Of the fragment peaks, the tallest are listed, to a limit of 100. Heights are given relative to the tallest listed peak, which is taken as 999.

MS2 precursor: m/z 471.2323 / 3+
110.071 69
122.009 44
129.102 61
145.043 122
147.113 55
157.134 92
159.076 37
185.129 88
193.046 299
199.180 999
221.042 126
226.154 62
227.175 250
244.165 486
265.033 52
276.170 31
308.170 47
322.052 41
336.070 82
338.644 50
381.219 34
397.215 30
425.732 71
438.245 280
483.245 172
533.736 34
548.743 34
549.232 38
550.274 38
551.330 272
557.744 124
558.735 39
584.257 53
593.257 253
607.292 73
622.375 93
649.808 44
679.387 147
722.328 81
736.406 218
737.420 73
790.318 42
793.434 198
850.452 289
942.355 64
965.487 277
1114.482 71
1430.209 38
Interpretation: IIAC(mmts)DGGGGALGHPK
Reliability: almost certain
Mods: methylthio (MMTS) blocking on C4
Precursor error: +0.2 ppm
Share of listed intensity explained: 89%
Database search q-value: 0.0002
Observed mass: 1410.675 Da
Order not shown by the fragments: none
Fragment matches: y1 = 147.113, y2 = 244.165, y3 = 381.219, y4 = 438.245, y5 = 551.330, y5++ = 276.170, y6 = 622.375, y7 = 679.387, y8 = 736.406, y9 = 793.434, y9++ = 397.215, y10 = 850.452, y10++ = 425.732, y11 = 965.487, y11++ = 483.245, y12 = 1114.482, y12++ = 557.744, y13++ = 593.257, y14++ = 649.808, b2 = 227.175, b9 = 790.318, y1-H2O = 129.102, y2-H2O = 226.154, y12-H2O++ = 548.743, y12-NH3++ = 549.232, y13-H2O++ = 584.257, a2 = 199.180, int IA-CO = 157.134, int IA = 185.129, int AC(mmts)-CO = 193.046, int AC(mmts) = 221.042, int C(mmts)D = 265.033, int LGH = 308.170, int C(mmts)DG = 322.052, int AC(mmts)D = 336.070, Imm-H = 110.071

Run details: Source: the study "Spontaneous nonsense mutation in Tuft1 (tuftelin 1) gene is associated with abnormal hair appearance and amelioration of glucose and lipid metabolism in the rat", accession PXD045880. In terms of species, the sample is from Rattus norvegicus. Conditions of this sample: strain: BXH6 recombinant inbred; material: liver; genotype: Tuft1 nonsense mutant. Peptides were produced with trypsin as the protease. The spectra come from Orbitrap Exploris 480, and fragmentation was by HCD.